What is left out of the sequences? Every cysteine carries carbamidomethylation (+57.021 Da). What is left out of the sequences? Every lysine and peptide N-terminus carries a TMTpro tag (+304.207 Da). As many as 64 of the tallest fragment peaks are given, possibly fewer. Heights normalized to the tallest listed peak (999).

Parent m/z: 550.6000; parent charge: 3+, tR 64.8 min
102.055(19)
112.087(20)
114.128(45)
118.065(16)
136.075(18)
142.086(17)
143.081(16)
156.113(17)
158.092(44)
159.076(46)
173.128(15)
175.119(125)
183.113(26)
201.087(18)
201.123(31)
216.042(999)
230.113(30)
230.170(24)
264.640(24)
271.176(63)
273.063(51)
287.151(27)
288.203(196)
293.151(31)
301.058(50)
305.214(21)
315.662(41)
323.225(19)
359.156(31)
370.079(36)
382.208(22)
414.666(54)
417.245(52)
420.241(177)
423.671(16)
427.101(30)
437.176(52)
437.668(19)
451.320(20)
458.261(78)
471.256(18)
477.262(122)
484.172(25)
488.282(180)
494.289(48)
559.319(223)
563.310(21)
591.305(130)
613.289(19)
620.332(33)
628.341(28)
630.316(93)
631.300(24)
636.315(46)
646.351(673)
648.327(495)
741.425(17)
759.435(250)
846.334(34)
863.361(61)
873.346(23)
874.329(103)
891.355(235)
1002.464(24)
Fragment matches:
102.055	imm(E)
112.087	imm(R-NH3)
136.075	imm(Y)
143.081	AA internal
158.092	y(1)-NH3
159.076	SA internal
173.128	IS-CO internal
175.119	y(1)
183.113	IS-H2O internal
201.087	AE internal
201.123	IS internal
216.042	imm(Y(ph))
230.113	SAA internal
271.176	y(2)-NH3
273.063	GY(ph)-CO internal
288.203	y(2)
301.058	GY(ph) internal
305.214	cleaved tag
359.156	SAAE internal
417.245	y(3)
420.241	b(1)
471.256	y(4)-NH3
477.262	b(2)
488.282	y(4)
559.319	y(5)
563.310	a(3)
591.305	b(3)
620.332	a(4)
628.341	y(6)-H2O
630.316	b(4)-H2O
631.300	b(4)-NH3
646.351	y(6)
648.327	b(4)
741.425	y(7)-H2O
759.435	y(7)
863.361	a(5)
873.346	b(5)-H2O
874.329	b(5)-NH3
891.355	b(5)
1002.464	y(8)
Candidates, best first:
1) DGNGY(ph)ISAAELR (99%)
Calculated monoisotopic mass: 1648.7783 Da | Precursor error: -0.1 ppm | Backbone bonds with an ion: 11 of 11 | Source protein: Calmodulin-1 (CALM1, P0DP23) | Observed mass: 1648.778 Da | Residues whose order the peaks leave open: none

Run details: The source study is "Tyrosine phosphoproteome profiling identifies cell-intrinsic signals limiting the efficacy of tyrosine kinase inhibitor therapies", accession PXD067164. The sample comes from Homo sapiens. Conditions of this sample: material: cultured cancer cells; medium: RPMI-1640 with 10% FBS; extract: phosphotyrosine peptide immunoprecipitation then Fe-NTA enrichment. The enzyme used for digestion was trypsin. Instrument: Orbitrap Exploris 480, HCD.